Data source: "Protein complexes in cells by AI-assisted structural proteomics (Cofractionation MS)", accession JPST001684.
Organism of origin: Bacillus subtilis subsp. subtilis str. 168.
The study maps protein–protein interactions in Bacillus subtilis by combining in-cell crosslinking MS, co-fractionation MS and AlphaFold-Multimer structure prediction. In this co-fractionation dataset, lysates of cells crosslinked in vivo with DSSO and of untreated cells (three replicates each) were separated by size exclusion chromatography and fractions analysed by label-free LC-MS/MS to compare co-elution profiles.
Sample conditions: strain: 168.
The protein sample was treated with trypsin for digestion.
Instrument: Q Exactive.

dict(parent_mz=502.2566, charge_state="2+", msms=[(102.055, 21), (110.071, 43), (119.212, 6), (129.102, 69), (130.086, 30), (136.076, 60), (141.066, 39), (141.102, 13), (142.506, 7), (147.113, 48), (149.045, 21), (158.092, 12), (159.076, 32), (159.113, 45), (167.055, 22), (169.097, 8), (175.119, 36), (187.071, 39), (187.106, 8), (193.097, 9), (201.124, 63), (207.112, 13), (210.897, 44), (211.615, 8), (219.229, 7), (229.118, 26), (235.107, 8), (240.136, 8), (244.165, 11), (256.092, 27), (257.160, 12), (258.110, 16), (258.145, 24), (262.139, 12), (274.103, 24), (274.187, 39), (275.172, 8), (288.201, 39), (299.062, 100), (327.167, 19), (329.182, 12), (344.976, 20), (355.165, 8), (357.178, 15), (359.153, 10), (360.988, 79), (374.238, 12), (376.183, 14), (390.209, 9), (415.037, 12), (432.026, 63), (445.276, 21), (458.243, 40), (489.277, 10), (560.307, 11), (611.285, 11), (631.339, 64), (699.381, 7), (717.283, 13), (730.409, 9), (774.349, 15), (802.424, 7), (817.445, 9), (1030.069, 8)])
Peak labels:
147.113 → y1
275.172 → y2
374.238 → y3
445.276 → y4
560.307 → y5
631.339 → y6
730.409 → y7
817.445 → y8
187.071 → b2
274.103 → b3
129.102 → y1-H2O
130.086 → y1-NH3
257.160 → y2-H2O
258.145 → y2-NH3
256.092 → b3-H2O
355.165 → b4-H2O
159.076 → a2
258.110 → int(ADA)
357.178 → int(VADA)
Potential peptides:
* ADSVADAVQK [firm]
Error: +0.5 ppm; Cleavages seen: 8 of 9; Protein: UPF0735 ACT domain-containing protein YszB (yszB, P21204); Protein positions: 33-42; Residues whose order the peaks leave open: A1-D2